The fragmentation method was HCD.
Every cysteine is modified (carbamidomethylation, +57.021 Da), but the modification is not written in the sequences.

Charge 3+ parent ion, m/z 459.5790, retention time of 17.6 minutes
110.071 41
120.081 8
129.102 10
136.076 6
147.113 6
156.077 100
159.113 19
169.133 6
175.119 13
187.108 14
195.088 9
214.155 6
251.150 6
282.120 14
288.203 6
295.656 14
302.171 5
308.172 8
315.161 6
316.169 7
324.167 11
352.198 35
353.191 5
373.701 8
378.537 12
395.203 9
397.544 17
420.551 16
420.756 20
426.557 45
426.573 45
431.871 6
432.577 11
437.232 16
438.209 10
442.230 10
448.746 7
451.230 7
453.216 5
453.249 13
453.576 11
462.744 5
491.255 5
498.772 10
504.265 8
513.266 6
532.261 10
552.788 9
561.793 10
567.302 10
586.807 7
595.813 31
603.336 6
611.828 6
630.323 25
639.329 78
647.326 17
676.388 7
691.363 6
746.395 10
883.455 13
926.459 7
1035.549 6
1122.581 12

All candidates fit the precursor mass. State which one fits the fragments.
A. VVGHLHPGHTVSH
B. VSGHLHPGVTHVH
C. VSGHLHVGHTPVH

C = VSGHLHVGHTPVH.

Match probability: 99%
Peak annotations: 156.08 = y1, 352.20 = y3, 453.25 = y4, 295.66 = y5++, 647.33 = y6, 324.17 = y6++, 746.40 = y7, 373.70 = y7++, 883.46 = y8, 442.23 = y8++, 498.77 = y9++, 567.30 = y10++, 378.54 = y10+++, 595.81 = y11++, 397.54 = y11+++, 639.33 = y12++, 426.56 = y12+++, 187.11 = b2, 316.17 = b6++, 462.74 = b9++, 513.27 = b10++, 1122.58 = b11, 561.79 = b11++, 315.16 = y6-H2O++, 586.81 = y11-H2O++, 630.32 = y12-H2O++, 504.27 = b10-H2O++, 552.79 = b11-H2O++, 159.11 = a2, 453.58 = parent-H2O+++, 195.09 = internal GH, 251.15 = internal HL, 282.12 = internal SGH, 308.17 = internal GHL, 395.20 = internal SGHL, 110.07 = immonium H